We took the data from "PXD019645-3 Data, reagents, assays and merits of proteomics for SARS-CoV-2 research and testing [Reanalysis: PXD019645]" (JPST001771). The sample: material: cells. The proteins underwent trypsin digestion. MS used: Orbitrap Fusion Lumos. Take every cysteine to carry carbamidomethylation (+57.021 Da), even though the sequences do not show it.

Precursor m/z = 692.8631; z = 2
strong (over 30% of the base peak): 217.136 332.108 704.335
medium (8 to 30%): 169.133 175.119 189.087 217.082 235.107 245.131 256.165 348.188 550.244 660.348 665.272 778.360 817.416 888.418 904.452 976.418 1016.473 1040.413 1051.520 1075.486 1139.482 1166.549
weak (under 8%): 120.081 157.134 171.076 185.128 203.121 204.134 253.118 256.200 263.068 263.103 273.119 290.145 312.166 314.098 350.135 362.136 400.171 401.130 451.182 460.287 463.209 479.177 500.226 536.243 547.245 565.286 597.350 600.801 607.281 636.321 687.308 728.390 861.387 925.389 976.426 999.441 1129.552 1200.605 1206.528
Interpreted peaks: 157.13 [a2]; 175.12 [y1]; 185.13 [b2]; 256.17 [b3]; 460.29 [y4]; 500.23 [y8-NH3++]; 565.29 [y9++]; 597.35 [y5]; 600.80 [y10++]; 636.32 [y11++]; 728.39 [y6]; 888.42 [y7]; 999.44 [y8-NH3]; 1016.47 [y8]; 1129.55 [y9]; 1200.61 [y10]
Proposed peptides:
- IAALQCMHALTR 0.99
PTMs: only the fixed ones | Molecular formula: C58H101N19O16S2 | Bond coverage: 9 of 11 | Neutral mass: 1383.712 Da | Stretches of unproven order: A9-T11